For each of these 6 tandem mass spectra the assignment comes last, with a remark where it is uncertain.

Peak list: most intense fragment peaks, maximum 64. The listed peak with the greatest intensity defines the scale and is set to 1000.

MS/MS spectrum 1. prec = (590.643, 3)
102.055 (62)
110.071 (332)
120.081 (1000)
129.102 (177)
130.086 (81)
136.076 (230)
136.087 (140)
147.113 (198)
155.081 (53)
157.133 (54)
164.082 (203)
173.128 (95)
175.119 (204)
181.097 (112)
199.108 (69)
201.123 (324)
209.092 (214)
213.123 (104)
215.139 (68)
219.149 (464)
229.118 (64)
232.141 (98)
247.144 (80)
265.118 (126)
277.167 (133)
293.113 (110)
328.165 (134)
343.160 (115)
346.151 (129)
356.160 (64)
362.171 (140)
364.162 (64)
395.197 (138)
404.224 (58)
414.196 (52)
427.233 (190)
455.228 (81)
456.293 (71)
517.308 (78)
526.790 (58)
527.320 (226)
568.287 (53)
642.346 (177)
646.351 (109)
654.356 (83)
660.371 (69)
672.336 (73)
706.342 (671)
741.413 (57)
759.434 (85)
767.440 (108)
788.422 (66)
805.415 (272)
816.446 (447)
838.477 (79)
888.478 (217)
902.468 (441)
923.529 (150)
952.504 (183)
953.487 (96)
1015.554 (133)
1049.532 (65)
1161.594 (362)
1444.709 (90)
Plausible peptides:
  [Acetyl]-AVITSSSSSQQLQVHR, more likely than not
  PPMGPNGGFVGGGNSIALK, less likely
More than one sequence is compatible with the scan.
Annotation, assuming the first:
102.055 (62) "unassigned"
110.071 (332) "immonium H"
120.081 (1000) "unassigned"
129.102 (177) "unassigned"
130.086 (81) "unassigned"
136.076 (230) "unassigned"
136.087 (140) "unassigned"
147.113 (198) "unassigned"
155.081 (53) "unassigned"
157.133 (54) "unassigned"
164.082 (203) "unassigned"
173.128 (95) "unassigned"
175.119 (204) "y1"
181.097 (112) "unassigned"
199.108 (69) "unassigned"
201.123 (324) "unassigned"
209.092 (214) "unassigned"
213.123 (104) "b2"
215.139 (68) "unassigned"
219.149 (464) "unassigned"
229.118 (64) "unassigned"
232.141 (98) "unassigned"
247.144 (80) "unassigned"
265.118 (126) "unassigned"
277.167 (133) "unassigned"
293.113 (110) "unassigned"
328.165 (134) "unassigned"
343.160 (115) "unassigned"
346.151 (129) "unassigned"
356.160 (64) "unassigned"
362.171 (140) "unassigned"
364.162 (64) "unassigned"
395.197 (138) "unassigned"
404.224 (58) "unassigned"
414.196 (52) "unassigned"
427.233 (190) "unassigned"
455.228 (81) "unassigned"
456.293 (71) "unassigned"
517.308 (78) "unassigned"
526.790 (58) "unassigned"
527.320 (226) "unassigned"
568.287 (53) "unassigned"
642.346 (177) "unassigned"
646.351 (109) "unassigned"
654.356 (83) "unassigned"
660.371 (69) "unassigned"
672.336 (73) "y12 2+"
706.342 (671) "unassigned"
741.413 (57) "unassigned"
759.434 (85) "unassigned"
767.440 (108) "unassigned"
788.422 (66) "unassigned"
805.415 (272) "unassigned"
816.446 (447) "unassigned"
838.477 (79) "unassigned"
888.478 (217) "unassigned"
902.468 (441) "unassigned"
923.529 (150) "unassigned"
952.504 (183) "unassigned"
953.487 (96) "unassigned"
1015.554 (133) "unassigned"
1049.532 (65) "unassigned"
1161.594 (362) "unassigned"
1444.709 (90) "y13"

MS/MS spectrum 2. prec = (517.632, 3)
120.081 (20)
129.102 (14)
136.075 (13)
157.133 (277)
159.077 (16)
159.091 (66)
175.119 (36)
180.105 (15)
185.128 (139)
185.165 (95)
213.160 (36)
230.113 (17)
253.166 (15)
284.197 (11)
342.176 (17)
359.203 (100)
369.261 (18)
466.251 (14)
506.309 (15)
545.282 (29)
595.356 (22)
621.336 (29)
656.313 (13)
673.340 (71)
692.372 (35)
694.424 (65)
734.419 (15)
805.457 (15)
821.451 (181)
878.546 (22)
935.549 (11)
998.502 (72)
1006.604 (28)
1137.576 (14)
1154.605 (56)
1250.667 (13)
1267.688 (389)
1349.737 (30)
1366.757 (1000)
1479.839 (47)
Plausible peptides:
  ALVIRPLDQWPSR, almost certain
Modified residues: none
Annotation:
120.081 (20) "unassigned"
129.102 (14) "unassigned"
136.075 (13) "unassigned"
157.133 (277) "a2"
159.077 (16) "unassigned"
159.091 (66) "immonium W"
175.119 (36) "y1"
180.105 (15) "y3 2+"
185.128 (139) "b2"
185.165 (95) "int(LV-CO)"
213.160 (36) "int(LV)"
230.113 (17) "unassigned"
253.166 (15) "unassigned"
284.197 (11) "b3"
342.176 (17) "y3-NH3"
359.203 (100) "y3"
369.261 (18) "int(VIR)"
466.251 (14) "unassigned"
506.309 (15) "unassigned"
545.282 (29) "y4"
595.356 (22) "unassigned"
621.336 (29) "unassigned"
656.313 (13) "y5-NH3"
673.340 (71) "y5"
692.372 (35) "unassigned"
694.424 (65) "unassigned"
734.419 (15) "unassigned"
805.457 (15) "unassigned"
821.451 (181) "unassigned"
878.546 (22) "b8"
935.549 (11) "unassigned"
998.502 (72) "y8"
1006.604 (28) "b9"
1137.576 (14) "y9-NH3"
1154.605 (56) "y9"
1250.667 (13) "y10-NH3"
1267.688 (389) "y10"
1349.737 (30) "y11-NH3"
1366.757 (1000) "y11"
1479.839 (47) "y12"

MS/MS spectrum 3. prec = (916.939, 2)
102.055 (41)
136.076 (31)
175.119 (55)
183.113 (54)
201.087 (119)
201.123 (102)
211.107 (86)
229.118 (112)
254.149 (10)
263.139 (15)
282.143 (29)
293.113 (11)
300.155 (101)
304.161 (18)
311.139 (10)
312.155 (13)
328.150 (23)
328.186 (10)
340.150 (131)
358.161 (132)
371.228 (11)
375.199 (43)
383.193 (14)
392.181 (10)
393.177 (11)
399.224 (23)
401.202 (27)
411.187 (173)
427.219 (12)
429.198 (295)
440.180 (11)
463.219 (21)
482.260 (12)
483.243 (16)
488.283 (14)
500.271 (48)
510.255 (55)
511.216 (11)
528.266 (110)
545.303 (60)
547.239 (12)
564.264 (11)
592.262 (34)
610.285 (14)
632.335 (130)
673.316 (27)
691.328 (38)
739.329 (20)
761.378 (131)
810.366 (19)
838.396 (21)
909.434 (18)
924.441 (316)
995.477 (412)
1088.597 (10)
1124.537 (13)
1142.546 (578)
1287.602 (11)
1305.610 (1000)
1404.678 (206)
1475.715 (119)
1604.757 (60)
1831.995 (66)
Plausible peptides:
  EVEAVYFAYESGLAER, almost certain
Modified residues: none
Annotation:
102.055 (41) "a1"
136.076 (31) "immonium Y"
175.119 (55) "y1"
183.113 (54) "unassigned"
201.087 (119) "int(EA)"
201.123 (102) "a2"
211.107 (86) "b2-H2O"
229.118 (112) "b2"
254.149 (10) "unassigned"
263.139 (15) "int(VY)"
282.143 (29) "int(VEA-H2O)"
293.113 (11) "int(YE)"
300.155 (101) "int(VEA)"
304.161 (18) "y2"
311.139 (10) "int(YF)"
312.155 (13) "unassigned"
328.150 (23) "unassigned"
328.186 (10) "unassigned"
340.150 (131) "b3-H2O"
358.161 (132) "b3"
371.228 (11) "unassigned"
375.199 (43) "y3"
383.193 (14) "unassigned"
392.181 (10) "unassigned"
393.177 (11) "unassigned"
399.224 (23) "int(VEAV)"
401.202 (27) "a4"
411.187 (173) "b4-H2O"
427.219 (12) "unassigned"
429.198 (295) "b4"
440.180 (11) "unassigned"
463.219 (21) "int(EAVY)"
482.260 (12) "unassigned"
483.243 (16) "unassigned"
488.283 (14) "y4"
500.271 (48) "a5"
510.255 (55) "b5-H2O"
511.216 (11) "int(FAYE)"
528.266 (110) "b5"
545.303 (60) "y5"
547.239 (12) "unassigned"
564.264 (11) "unassigned"
592.262 (34) "unassigned"
610.285 (14) "unassigned"
632.335 (130) "y6"
673.316 (27) "b6-H2O"
691.328 (38) "b6"
739.329 (20) "unassigned"
761.378 (131) "y7"
810.366 (19) "unassigned"
838.396 (21) "b7"
909.434 (18) "b8"
924.441 (316) "y8"
995.477 (412) "y9"
1088.597 (10) "unassigned"
1124.537 (13) "y10-H2O"
1142.546 (578) "y10"
1287.602 (11) "y11-H2O"
1305.610 (1000) "y11"
1404.678 (206) "y12"
1475.715 (119) "y13"
1604.757 (60) "y14"
1831.995 (66) "unassigned"

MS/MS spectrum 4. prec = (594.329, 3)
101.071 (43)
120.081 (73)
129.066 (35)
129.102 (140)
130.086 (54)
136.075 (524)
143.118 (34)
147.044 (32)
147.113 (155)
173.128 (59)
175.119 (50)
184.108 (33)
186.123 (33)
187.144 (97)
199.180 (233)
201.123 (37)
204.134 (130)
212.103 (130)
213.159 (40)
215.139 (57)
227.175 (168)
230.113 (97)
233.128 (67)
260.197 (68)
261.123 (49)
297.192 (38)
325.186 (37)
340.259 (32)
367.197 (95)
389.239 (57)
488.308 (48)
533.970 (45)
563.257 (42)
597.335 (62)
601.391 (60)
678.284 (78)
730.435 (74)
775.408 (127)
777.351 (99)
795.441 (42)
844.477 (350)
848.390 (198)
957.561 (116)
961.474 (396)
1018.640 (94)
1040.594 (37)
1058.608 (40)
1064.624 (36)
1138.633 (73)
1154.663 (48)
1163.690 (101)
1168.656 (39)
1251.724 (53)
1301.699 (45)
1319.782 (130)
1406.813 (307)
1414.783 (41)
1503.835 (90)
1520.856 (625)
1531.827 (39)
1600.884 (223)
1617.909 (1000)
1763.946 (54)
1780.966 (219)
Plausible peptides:
  YPNSGVVLRPAFIYGK, almost certain
Modified residues: none
Annotation:
101.071 (43) "unassigned"
120.081 (73) "immonium F"
129.066 (35) "unassigned"
129.102 (140) "y1-H2O"
130.086 (54) "y1-NH3"
136.075 (524) "immonium Y"
143.118 (34) "unassigned"
147.044 (32) "unassigned"
147.113 (155) "y1"
173.128 (59) "unassigned"
175.119 (50) "unassigned"
184.108 (33) "int(PN-CO)"
186.123 (33) "y2-H2O"
187.144 (97) "unassigned"
199.180 (233) "unassigned"
201.123 (37) "unassigned"
204.134 (130) "y2"
212.103 (130) "int(PN)"
213.159 (40) "int(VL)"
215.139 (57) "unassigned"
227.175 (168) "unassigned"
230.113 (97) "unassigned"
233.128 (67) "a2"
260.197 (68) "unassigned"
261.123 (49) "b2"
297.192 (38) "unassigned"
325.186 (37) "unassigned"
340.259 (32) "unassigned"
367.197 (95) "y3"
389.239 (57) "unassigned"
488.308 (48) "unassigned"
533.970 (45) "unassigned"
563.257 (42) "unassigned"
597.335 (62) "unassigned"
601.391 (60) "unassigned"
678.284 (78) "unassigned"
730.435 (74) "unassigned"
775.408 (127) "unassigned"
777.351 (99) "unassigned"
795.441 (42) "y7"
844.477 (350) "unassigned"
848.390 (198) "unassigned"
957.561 (116) "unassigned"
961.474 (396) "unassigned"
1018.640 (94) "unassigned"
1040.594 (37) "unassigned"
1058.608 (40) "unassigned"
1064.624 (36) "y9"
1138.633 (73) "unassigned"
1154.663 (48) "unassigned"
1163.690 (101) "y10"
1168.656 (39) "unassigned"
1251.724 (53) "unassigned"
1301.699 (45) "b12"
1319.782 (130) "y12"
1406.813 (307) "y13"
1414.783 (41) "b13"
1503.835 (90) "y14-NH3"
1520.856 (625) "y14"
1531.827 (39) "unassigned"
1600.884 (223) "y15-NH3"
1617.909 (1000) "y15"
1763.946 (54) "unassigned"
1780.966 (219) "precursor"

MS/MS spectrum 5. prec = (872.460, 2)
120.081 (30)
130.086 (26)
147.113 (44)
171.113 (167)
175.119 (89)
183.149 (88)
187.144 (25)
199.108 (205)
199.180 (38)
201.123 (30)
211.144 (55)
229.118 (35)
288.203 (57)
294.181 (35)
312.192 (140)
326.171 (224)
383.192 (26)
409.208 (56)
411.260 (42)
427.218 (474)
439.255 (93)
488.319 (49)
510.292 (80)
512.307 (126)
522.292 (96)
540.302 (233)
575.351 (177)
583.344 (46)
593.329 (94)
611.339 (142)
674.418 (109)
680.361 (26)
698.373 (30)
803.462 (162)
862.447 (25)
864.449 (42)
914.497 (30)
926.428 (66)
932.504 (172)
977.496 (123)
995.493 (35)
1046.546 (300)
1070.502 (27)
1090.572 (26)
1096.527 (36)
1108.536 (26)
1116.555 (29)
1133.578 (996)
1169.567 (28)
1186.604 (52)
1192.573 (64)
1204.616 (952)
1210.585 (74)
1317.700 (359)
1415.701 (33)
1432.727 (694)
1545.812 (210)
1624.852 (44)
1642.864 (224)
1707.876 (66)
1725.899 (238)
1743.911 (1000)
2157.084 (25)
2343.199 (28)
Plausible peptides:
  TPIDLASNEEVSSILR, almost certain
Modified residues: none
Annotation:
120.081 (30) "unassigned"
130.086 (26) "unassigned"
147.113 (44) "unassigned"
171.113 (167) "a2"
175.119 (89) "y1"
183.149 (88) "int(PI-CO)"
187.144 (25) "unassigned"
199.108 (205) "b2"
199.180 (38) "unassigned"
201.123 (30) "int(SI)"
211.144 (55) "int(PI)"
229.118 (35) "int(ID)"
288.203 (57) "y2"
294.181 (35) "b3-H2O"
312.192 (140) "b3"
326.171 (224) "int(PID)"
383.192 (26) "unassigned"
409.208 (56) "b4-H2O"
411.260 (42) "unassigned"
427.218 (474) "b4"
439.255 (93) "int(PIDL)"
488.319 (49) "y4"
510.292 (80) "int(PIDLA)"
512.307 (126) "a5"
522.292 (96) "b5-H2O"
540.302 (233) "b5"
575.351 (177) "y5"
583.344 (46) "a6"
593.329 (94) "b6-H2O"
611.339 (142) "b6"
674.418 (109) "y6"
680.361 (26) "b7-H2O"
698.373 (30) "b7"
803.462 (162) "y7"
862.447 (25) "unassigned"
864.449 (42) "unassigned"
914.497 (30) "y8-H2O"
926.428 (66) "unassigned"
932.504 (172) "y8"
977.496 (123) "unassigned"
995.493 (35) "unassigned"
1046.546 (300) "y9"
1070.502 (27) "b10"
1090.572 (26) "unassigned"
1096.527 (36) "unassigned"
1108.536 (26) "unassigned"
1116.555 (29) "y10-NH3"
1133.578 (996) "y10"
1169.567 (28) "b11"
1186.604 (52) "y11-H2O"
1192.573 (64) "unassigned"
1204.616 (952) "y11"
1210.585 (74) "unassigned"
1317.700 (359) "y12"
1415.701 (33) "y13-NH3"
1432.727 (694) "y13"
1545.812 (210) "y14"
1624.852 (44) "y15-H2O"
1642.864 (224) "y15"
1707.876 (66) "unassigned"
1725.899 (238) "unassigned"
1743.911 (1000) "precursor"
2157.084 (25) "unassigned"
2343.199 (28) "unassigned"

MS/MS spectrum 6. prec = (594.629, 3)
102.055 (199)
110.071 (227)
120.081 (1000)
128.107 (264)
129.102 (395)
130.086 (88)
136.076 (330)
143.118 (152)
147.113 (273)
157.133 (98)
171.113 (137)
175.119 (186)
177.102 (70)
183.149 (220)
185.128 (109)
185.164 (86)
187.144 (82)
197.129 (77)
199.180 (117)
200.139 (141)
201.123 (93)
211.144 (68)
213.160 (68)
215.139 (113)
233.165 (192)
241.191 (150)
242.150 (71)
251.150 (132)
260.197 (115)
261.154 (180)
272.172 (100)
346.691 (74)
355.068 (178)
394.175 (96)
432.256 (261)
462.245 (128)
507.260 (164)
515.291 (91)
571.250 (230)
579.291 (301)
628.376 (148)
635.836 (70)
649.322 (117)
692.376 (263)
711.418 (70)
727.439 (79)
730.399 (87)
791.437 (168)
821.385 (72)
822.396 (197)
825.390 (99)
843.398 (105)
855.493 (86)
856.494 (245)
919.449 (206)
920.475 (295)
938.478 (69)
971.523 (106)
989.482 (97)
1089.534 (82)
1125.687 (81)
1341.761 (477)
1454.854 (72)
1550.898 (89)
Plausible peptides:
  FLESENAAEVLM[Oxidation]GISR, highly likely
Modified residues: oxidation on M12
Annotation:
102.055 (199) "immonium E"
110.071 (227) "unassigned"
120.081 (1000) "immonium F"
128.107 (264) "unassigned"
129.102 (395) "unassigned"
130.086 (88) "unassigned"
136.076 (330) "unassigned"
143.118 (152) "unassigned"
147.113 (273) "unassigned"
157.133 (98) "unassigned"
171.113 (137) "unassigned"
175.119 (186) "y1"
177.102 (70) "unassigned"
183.149 (220) "unassigned"
185.128 (109) "unassigned"
185.164 (86) "unassigned"
187.144 (82) "unassigned"
197.129 (77) "unassigned"
199.180 (117) "unassigned"
200.139 (141) "unassigned"
201.123 (93) "unassigned"
211.144 (68) "unassigned"
213.160 (68) "unassigned"
215.139 (113) "unassigned"
233.165 (192) "a2"
241.191 (150) "unassigned"
242.150 (71) "unassigned"
251.150 (132) "unassigned"
260.197 (115) "unassigned"
261.154 (180) "unassigned"
272.172 (100) "unassigned"
346.691 (74) "y6 2+"
355.068 (178) "unassigned"
394.175 (96) "unassigned"
432.256 (261) "y4"
462.245 (128) "unassigned"
507.260 (164) "unassigned"
515.291 (91) "y5-CH4SO"
571.250 (230) "unassigned"
579.291 (301) "y5"
628.376 (148) "y6-CH4SO"
635.836 (70) "unassigned"
649.322 (117) "unassigned"
692.376 (263) "y6"
711.418 (70) "unassigned"
727.439 (79) "unassigned"
730.399 (87) "unassigned"
791.437 (168) "y7"
821.385 (72) "unassigned"
822.396 (197) "unassigned"
825.390 (99) "unassigned"
843.398 (105) "unassigned"
855.493 (86) "unassigned"
856.494 (245) "unassigned"
919.449 (206) "unassigned"
920.475 (295) "unassigned"
938.478 (69) "unassigned"
971.523 (106) "unassigned"
989.482 (97) "unassigned"
1089.534 (82) "unassigned"
1125.687 (81) "unassigned"
1341.761 (477) "unassigned"
1454.854 (72) "unassigned"
1550.898 (89) "unassigned"

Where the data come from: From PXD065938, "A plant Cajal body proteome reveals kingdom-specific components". organism=Nicotiana benthamiana. The sample was digested using trypsin. Multiply charged fragments may be listed at their singly charged m/z, since the data were charge-deconvoluted.